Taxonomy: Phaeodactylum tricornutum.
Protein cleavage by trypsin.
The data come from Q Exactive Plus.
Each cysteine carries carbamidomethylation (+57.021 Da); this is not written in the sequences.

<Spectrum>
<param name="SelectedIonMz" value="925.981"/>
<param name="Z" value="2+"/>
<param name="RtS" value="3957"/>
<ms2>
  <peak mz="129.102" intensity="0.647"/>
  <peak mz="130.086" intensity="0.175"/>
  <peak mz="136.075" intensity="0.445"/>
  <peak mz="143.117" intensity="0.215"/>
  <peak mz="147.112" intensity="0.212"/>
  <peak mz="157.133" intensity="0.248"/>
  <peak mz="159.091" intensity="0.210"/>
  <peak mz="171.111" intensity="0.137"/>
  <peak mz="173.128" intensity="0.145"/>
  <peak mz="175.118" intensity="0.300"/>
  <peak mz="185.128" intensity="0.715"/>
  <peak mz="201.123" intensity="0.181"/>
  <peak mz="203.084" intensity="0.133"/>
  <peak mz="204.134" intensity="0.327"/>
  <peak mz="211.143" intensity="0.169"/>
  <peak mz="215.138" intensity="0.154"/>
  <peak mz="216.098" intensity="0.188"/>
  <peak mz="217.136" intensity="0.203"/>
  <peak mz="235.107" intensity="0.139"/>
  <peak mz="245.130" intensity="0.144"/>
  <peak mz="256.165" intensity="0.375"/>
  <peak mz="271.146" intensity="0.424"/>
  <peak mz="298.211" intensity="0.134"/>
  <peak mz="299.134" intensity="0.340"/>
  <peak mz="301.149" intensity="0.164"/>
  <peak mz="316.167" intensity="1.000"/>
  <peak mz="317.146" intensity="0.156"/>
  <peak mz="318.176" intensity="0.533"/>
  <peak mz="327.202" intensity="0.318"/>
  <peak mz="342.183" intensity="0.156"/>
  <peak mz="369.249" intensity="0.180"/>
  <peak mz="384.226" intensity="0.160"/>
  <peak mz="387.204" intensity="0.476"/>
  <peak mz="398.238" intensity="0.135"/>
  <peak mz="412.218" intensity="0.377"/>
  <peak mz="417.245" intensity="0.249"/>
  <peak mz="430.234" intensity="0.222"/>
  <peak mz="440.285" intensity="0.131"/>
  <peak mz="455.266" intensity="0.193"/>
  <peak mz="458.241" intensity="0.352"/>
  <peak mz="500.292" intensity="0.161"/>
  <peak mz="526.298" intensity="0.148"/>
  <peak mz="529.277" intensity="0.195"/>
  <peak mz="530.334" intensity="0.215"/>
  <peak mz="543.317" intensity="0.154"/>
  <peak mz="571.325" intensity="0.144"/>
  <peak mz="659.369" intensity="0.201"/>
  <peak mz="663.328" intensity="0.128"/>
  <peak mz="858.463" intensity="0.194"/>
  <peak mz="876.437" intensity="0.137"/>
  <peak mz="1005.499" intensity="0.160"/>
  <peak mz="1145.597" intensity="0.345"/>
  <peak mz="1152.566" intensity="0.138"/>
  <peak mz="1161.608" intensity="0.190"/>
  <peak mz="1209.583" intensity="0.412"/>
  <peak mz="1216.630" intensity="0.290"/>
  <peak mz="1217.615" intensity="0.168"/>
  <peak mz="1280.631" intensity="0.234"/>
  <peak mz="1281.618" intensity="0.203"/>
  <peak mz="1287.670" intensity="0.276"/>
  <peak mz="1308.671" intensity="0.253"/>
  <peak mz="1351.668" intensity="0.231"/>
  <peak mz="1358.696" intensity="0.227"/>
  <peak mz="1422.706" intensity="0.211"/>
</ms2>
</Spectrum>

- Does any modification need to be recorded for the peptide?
  Yes. Modification entry: oxidation on M10.

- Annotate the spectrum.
  y1 +K: 147.112
y2 +G: 204.134
y3 +N: 318.176
y4 +V: 417.245
y6 +EL: 659.369
y8 +AQ: 858.463
y9 +M[Oxidation]: 1005.499
y10 +F: 1152.566
y11 +G: 1209.583
y12 +A: 1280.631
y13 +A: 1351.668
y14 +A: 1422.706
b2 +LA: 185.128
b3 +M: 316.167
b5 +LA: 500.292
b6 +A: 571.325
y1-H2O: 129.102
y1-NH3: 130.086
y3-NH3: 301.149
y11-CH4SO: 1145.597
y12-CH4SO: 1216.630
y13-CH4SO: 1287.670
y14-CH4SO: 1358.696
a2: 157.133
int. LAA: 256.165
int. LVN: 327.202
int. LVNG: 384.226
int. AMLA: 387.204

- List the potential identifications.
  LAMLAAAGFM[Oxidation]AQELVNGK
Probability correct: 99%
Other contenders: none in contention

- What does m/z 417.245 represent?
  The peak at m/z 417.245 comes from y4, that is, the last 4 residues (VNGK), charge 1+.

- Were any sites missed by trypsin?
  No missed sites.